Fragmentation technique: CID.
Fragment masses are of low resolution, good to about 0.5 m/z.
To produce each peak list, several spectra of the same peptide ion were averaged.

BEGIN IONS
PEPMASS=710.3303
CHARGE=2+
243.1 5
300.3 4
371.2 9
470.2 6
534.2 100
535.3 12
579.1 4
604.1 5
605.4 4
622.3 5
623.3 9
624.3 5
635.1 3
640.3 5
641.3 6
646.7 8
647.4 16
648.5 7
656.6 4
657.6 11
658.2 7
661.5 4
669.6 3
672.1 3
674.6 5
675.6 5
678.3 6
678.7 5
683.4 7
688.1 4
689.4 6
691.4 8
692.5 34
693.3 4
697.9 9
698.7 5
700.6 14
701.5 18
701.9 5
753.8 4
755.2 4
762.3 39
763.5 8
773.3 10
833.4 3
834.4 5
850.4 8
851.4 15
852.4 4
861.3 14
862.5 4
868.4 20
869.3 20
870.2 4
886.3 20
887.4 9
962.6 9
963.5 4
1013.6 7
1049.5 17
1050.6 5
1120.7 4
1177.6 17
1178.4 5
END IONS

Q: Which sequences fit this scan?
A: NQGASTVDIPM[Oxidation]DR
Assignment confidence: 0.99
Other candidates: none

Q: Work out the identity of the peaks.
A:
243.1,b2
300.3,b3
371.2,b4
534.2,y4
535.3,y4+i
640.3,b7-18
641.3,b7-17
647.4,y5
648.5,y5+i
658.2,b7
701.5,p-18^2
755.2,b8-18
762.3,y6
773.3,b8
861.3,y7
868.4,b9-18
886.3,b9
887.4,b9+i
962.6,y8
963.5,y8+i
1049.5,y9
1050.6,y9+i
1120.7,y10
1177.6,y11
1178.4,y11+i

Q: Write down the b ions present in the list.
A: b2, b3, b4, b7, b8 and b9.